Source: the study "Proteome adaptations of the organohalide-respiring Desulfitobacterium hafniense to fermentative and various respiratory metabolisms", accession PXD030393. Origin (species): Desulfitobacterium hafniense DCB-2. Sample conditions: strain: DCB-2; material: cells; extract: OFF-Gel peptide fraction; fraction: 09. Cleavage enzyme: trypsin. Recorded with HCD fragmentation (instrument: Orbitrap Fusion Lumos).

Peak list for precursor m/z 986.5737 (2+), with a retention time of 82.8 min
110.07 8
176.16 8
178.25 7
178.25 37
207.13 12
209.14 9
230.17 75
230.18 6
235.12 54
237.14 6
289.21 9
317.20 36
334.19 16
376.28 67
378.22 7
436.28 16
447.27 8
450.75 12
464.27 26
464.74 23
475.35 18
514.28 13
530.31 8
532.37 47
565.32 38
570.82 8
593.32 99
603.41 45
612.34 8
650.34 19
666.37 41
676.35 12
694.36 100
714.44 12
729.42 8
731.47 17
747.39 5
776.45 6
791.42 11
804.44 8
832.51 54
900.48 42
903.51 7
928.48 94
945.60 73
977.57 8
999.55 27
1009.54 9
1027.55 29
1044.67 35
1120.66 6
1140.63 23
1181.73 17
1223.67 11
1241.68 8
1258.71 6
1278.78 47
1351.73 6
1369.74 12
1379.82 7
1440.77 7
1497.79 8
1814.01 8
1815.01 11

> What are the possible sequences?
[TMT6plex]-SFETPHVLTQAGVK[TMT6plex] (0.99)

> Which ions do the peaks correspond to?
110.07 -> imm H, 207.13 -> int. PH-CO, 209.14 -> int. HV-CO, 230.17 -> intact tag, 235.12 -> int. PH, 237.14 -> int. HV, 289.21 -> a1, 317.20 -> b1, 334.19 -> int. PHV, 376.28 -> y1, 436.28 -> a2, 447.27 -> int. PHVL, 464.27 -> b2, 475.35 -> y2, 514.28 -> b7(2+), 532.37 -> y3, 565.32 -> a3, 570.82 -> b8(2+), 593.32 -> b3, 603.41 -> y4, 612.34 -> b9-H2O(2+), 666.37 -> a4, 676.35 -> b4-H2O, 694.36 -> b4, 714.44 -> y5-NH3, 731.47 -> y5, 791.42 -> b5, 832.51 -> y6, 900.48 -> a6, 928.48 -> b6, 945.60 -> y7, 977.57 -> parent-H2O(2+), 999.55 -> a7, 1009.54 -> b7-H2O, 1027.55 -> b7, 1044.67 -> y8, 1140.63 -> b8, 1181.73 -> y9, 1223.67 -> b9-H2O, 1241.68 -> b9, 1278.78 -> y10, 1351.73 -> b10-H2O, 1369.74 -> b10, 1379.82 -> y11, 1440.77 -> b11, 1497.79 -> b12

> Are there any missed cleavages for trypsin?
None present.